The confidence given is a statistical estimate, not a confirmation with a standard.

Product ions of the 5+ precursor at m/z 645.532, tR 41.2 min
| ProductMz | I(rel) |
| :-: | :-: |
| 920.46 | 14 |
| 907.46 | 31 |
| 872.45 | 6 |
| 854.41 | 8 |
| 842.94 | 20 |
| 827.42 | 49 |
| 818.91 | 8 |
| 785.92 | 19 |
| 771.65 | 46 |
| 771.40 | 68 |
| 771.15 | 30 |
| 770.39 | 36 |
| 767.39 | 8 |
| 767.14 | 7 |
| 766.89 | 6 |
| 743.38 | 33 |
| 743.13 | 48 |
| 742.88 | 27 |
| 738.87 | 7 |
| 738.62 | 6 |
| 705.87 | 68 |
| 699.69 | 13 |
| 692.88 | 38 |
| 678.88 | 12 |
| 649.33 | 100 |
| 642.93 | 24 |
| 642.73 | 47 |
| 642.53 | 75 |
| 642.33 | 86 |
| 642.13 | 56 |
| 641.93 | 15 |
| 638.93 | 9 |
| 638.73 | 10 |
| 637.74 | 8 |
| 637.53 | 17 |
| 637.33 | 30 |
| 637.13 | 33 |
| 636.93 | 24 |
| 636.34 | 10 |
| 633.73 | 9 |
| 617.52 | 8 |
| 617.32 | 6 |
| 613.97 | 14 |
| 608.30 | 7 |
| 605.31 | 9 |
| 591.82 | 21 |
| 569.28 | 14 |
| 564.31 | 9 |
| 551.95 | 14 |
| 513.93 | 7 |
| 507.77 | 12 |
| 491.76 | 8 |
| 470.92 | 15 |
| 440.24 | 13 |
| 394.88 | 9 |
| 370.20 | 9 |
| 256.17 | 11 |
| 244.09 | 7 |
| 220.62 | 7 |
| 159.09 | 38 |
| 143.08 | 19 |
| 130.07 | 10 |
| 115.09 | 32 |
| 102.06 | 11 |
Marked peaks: y3 (440.24), y3(2+) (220.62), y4 (569.28), y6(2+) (370.20), y7 (854.41), y8(2+) (491.76), y10(2+) (591.82), y10(3+) (394.88), y11(2+) (649.33), y12(2+) (705.87), y12(3+) (470.92), y13(2+) (770.39), y13(3+) (513.93), y14(2+) (827.42), y14(3+) (551.95), y15(2+) (920.46), y15(3+) (613.97), y18(3+) (699.69), b1 (143.08), b2 (256.17), b8(2+) (507.77), b9(2+) (564.31), b11(2+) (636.34), b12(2+) (692.88), b13(2+) (785.92), b14(2+) (842.94), b15(2+) (907.46), b15(3+) (605.31), y14-NH3(2+) (818.91), a1 (115.09), parent-H2O(5+) (641.93), parent-NH3(5+) (642.13), NE internal (244.09), immonium E (102.06), immonium W (159.09), parent-NH3(5+)+i (642.33), parent-NH3(5+)+2i (642.53), parent-NH3(5+)+3i (642.73)
Assignment: [+43.0058]-VISEREKEISGLWNELDSLKDAVEHQR
P(correct): 99%
Not ruled out: none found
Modified residues: carbamylation on the N-terminus
Elemental formula: C138H223N41O48
Share of listed intensity explained: 66%
Bond coverage: 16 of 26
Organism: Homo sapiens
Neutral mass: 3222.624 Da
Order taken from the database: S3-E8, S10-G11, S18-L19, A22-V23, H25-R27

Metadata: The sample originates from Homo sapiens. Enzymatic digestion was performed using trypsin. Fragmentation type: HCD.